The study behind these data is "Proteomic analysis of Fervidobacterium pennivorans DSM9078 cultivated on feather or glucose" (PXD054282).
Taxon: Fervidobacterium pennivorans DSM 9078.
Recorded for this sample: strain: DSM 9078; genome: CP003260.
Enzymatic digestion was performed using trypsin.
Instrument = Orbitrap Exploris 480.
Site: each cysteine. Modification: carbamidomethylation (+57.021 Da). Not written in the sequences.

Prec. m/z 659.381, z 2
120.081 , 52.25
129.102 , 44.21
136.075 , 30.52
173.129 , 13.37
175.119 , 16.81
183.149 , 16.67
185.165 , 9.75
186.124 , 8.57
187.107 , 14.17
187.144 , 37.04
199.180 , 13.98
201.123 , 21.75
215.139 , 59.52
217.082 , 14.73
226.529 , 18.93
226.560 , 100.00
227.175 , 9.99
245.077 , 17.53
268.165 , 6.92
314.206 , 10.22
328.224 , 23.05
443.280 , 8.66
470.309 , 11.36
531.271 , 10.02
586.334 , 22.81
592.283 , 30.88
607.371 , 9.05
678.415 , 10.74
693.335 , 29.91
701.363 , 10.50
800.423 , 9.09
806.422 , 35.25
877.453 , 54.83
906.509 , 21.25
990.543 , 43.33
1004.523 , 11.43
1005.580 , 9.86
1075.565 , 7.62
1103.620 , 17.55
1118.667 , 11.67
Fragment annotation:
- 175.119: y1
- 592.283: y5
- 693.335: y6
- 806.422: y7
- 877.453: y8
- 990.543: y9
- 1103.620: y10
- 215.139: b2
- 328.224: b3
- 187.144: a2
Match: TLIIALTGVCTR
Estimated probability: 99%
Elemental formula: C57H104N16O17S
Theoretical neutral mass: 1316.7486 Da
Intensity explained: 38%
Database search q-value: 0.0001
Species: Fervidobacterium pennivorans
Stretches of unproven order: T1-L2, G8-T11